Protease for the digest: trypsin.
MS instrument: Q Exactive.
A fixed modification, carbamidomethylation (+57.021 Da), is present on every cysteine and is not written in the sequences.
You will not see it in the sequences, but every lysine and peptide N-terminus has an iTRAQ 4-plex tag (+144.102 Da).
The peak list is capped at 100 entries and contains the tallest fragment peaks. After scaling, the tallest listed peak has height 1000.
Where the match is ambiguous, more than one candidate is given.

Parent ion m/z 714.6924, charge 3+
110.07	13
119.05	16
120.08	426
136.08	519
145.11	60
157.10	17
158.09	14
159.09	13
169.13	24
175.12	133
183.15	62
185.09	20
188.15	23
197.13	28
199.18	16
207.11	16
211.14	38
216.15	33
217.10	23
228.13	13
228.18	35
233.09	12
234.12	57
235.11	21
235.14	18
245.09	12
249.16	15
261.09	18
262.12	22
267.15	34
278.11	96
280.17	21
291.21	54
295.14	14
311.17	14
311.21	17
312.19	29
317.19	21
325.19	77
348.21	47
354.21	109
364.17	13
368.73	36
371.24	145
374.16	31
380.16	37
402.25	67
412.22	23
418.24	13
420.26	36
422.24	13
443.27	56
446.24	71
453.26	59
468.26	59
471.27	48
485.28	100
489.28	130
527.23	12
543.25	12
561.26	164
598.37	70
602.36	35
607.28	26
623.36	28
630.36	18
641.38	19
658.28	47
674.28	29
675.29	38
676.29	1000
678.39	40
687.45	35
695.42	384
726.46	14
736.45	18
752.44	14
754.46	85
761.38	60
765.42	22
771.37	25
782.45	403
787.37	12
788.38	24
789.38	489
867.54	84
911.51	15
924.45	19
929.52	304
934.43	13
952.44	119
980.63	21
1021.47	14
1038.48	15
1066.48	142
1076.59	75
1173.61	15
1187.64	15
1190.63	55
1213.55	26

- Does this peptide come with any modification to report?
  Yes - deamidation on N4.

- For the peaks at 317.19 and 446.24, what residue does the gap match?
  The peaks are 129.05 apart, matching glutamate (E) with residue mass 129.04.

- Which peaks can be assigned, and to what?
  175.12 (y1 +R), 371.24 (y3 +PV), 485.28 (y4 +N), 598.37 (y5 +L), 695.42 (y6 +P), 348.21 (y6(2+)), 782.45 (y7 +S), 929.52 (y8 +F), 1076.59 (y9 +F), 1190.63 (y10 +N), 216.15 (b1 +A), 317.19 (b2 +T), 446.24 (b3 +E), 561.26 (b4 +N(+0.98)), 676.29 (b5 +D), 789.38 (b6 +I), 952.44 (b7 +Y), 1066.48 (b8 +N), 1213.55 (b9 +F), 158.09 (y1-17), 354.21 (y3-17), 468.26 (y4-17), 678.39 (y6-17), 765.42 (y7-17), 911.51 (y8-18), 1173.61 (y10-17), 543.25 (b4-18), 658.28 (b5-18), 771.37 (b6-18), 934.43 (b7-18), 188.15 (a1), 418.24 (a3), 761.38 (a6), 1038.48 (a8), 157.10 (SP-28 internal), 169.13 (PV-28 internal), 183.15 (PL-28 internal), 185.09 (SP internal), 197.13 (PV internal), 207.11 (FS-28 internal), 211.14 (PL internal), 217.10 (FS-18 internal), 228.13 (LN internal), 234.12 (NF-28 internal), 235.11 (FS internal), 262.12 (NF internal), 267.15 (FF-28 internal), 278.11 (YN internal), 295.14 (FF internal), 311.17 (NPV internal), 325.19 (PLN internal), 412.22 (SPLN internal), 422.24 (PLNP internal), 120.08 (immonium F), 136.08 (immonium Y), 145.11 (cleaved tag)

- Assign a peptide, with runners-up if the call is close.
  ATEN(+0.98)DIYNFFSPLNPVR
Confidence: confident